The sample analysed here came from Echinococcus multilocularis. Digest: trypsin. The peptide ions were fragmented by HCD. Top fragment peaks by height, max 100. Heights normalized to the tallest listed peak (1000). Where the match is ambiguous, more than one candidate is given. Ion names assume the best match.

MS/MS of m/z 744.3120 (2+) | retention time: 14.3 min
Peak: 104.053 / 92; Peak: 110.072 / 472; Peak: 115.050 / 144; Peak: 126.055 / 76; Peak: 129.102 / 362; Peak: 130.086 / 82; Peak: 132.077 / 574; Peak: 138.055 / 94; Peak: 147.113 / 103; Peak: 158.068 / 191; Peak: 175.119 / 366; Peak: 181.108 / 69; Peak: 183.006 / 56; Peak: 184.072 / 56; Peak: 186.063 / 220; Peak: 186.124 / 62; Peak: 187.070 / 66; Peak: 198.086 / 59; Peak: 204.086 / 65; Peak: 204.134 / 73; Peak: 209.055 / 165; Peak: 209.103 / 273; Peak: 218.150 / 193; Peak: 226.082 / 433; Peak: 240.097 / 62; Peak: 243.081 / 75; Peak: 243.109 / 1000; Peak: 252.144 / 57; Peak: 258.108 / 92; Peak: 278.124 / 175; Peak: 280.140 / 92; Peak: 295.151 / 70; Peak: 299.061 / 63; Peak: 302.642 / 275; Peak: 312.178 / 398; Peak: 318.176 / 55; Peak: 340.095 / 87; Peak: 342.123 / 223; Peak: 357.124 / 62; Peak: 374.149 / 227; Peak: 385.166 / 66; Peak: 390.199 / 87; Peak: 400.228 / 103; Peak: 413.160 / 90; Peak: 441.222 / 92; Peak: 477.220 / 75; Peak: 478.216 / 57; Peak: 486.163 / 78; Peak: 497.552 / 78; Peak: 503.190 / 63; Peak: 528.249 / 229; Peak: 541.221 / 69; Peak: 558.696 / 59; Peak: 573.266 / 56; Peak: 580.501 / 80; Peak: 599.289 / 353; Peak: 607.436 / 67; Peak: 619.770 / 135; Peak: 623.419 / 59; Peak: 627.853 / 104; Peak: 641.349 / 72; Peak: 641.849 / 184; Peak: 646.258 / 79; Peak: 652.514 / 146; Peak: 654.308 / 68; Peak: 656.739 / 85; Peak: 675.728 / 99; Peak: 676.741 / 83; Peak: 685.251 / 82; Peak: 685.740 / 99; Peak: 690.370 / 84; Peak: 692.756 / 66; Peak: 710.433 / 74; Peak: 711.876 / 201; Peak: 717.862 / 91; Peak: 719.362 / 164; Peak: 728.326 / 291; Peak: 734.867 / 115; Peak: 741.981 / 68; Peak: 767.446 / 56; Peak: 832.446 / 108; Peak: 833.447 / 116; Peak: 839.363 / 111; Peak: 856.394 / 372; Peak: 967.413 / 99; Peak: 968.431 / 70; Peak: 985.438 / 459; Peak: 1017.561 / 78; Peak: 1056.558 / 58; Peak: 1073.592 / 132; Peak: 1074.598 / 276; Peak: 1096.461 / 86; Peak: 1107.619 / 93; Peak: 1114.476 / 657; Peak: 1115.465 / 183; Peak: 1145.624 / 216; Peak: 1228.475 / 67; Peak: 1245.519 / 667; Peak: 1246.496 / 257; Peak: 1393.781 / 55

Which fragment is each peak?
175.12 = y1 +R | 312.18 = y2 +H | 441.22 = y3 +E | 528.25 = y4 +S | 599.29 = y5 +A | 728.33 = y6 +E | 856.39 = y7 +Q | 985.44 = y8 +E | 1114.48 = y9 +E | 1245.52 = y10 +M | 243.11 = b2 +NQ | 374.15 = b3 +M | 503.19 = b4 +E | 295.15 = y2-NH3 | 839.36 = y7-NH3 | 967.41 = y8-H2O | 1096.46 = y9-H2O | 1228.48 = y10-NH3 | 226.08 = b2-NH3 | 357.12 = b3-NH3 | 486.16 = b4-NH3 | 240.10 = EQ-H2O internal | 258.11 = EQ internal | 104.05 = imm(M) | 110.07 = imm(H)

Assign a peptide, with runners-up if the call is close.
NQMEEQEASEHR
Reliability: 0.99

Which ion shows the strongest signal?
Peak m/z 243.109 -> b2: the first 2 residues (NQ), charge 1+.

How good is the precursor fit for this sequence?
By calculation the m/z is 744.3126, which means an error of -0.8 ppm.

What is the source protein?
Mitochondrial import receptor subunit TOM22 homolog (EmuJ_000163800, A0A087VZJ3), residues 165 to 176.